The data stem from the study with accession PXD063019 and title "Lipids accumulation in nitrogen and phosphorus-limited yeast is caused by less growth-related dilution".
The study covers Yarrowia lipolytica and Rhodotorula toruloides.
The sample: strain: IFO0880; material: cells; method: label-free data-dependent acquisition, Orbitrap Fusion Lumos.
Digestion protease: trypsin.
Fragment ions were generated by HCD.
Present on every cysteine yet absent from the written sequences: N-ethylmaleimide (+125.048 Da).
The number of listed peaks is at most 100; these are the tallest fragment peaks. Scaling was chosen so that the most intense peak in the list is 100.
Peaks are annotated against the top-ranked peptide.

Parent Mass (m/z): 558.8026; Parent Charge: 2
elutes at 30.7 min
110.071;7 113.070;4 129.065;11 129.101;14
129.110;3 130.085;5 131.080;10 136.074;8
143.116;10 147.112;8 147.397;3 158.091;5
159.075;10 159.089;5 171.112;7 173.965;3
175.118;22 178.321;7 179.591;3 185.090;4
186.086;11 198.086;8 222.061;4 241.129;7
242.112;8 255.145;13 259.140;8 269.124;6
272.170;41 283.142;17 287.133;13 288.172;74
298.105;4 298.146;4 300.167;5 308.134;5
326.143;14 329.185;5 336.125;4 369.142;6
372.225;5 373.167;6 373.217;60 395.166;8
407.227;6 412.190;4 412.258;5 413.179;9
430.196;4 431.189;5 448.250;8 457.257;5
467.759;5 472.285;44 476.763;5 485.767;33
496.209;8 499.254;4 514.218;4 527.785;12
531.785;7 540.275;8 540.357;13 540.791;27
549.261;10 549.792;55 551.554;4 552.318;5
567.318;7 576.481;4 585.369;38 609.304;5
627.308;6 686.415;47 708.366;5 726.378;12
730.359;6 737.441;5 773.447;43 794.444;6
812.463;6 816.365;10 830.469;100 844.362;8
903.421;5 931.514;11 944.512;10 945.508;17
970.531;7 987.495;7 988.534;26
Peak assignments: 175.118 [y1 +R], 272.170 [y2 +P], 373.217 [y3 +T], 472.285 [y4 +V], 585.369 [y5 +L], 686.415 [y6 +T], 773.447 [y7 +S], 830.469 [y8 +G], 931.514 [y9 +T], 988.534 [y10 +G], 129.065 [b2 +GA], 186.086 [b3 +G], 287.133 [b4 +T], 431.189 [b6 +GS], 255.145 [y2-NH3], 812.463 [y8-H2O], 407.227 [y8-NH3^2+], 457.257 [y9-H2O^2+], 970.531 [y10-H2O], 485.767 [y10-H2O^2+], 269.124 [b4-H2O], 326.143 [b5-H2O], 413.179 [b6-H2O], 514.218 [b7-H2O], 627.308 [b8-H2O], 726.378 [b9-H2O], 158.091 [a3], 259.140 [a4], 549.792 [parent-H2O^2+], 131.080 [int GT-CO], 159.075 [int GT]
Best match: GAGTGSTLVTPR 99%
Calculated monoisotopic mass: 1115.5935 Da | Error: -2.5 ppm | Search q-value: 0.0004 | Protein: BY PROTMAP: gi|342319035|gb|EGU10987.1| Proteophosphoglycan ppg4 [Rhodotorula glutinis ATCC 204091] (FGENESH: predicted gene_14.72, A0A0K3CTV1) | Species: Rhodotorula toruloides | Order not shown by the fragments: G1-A2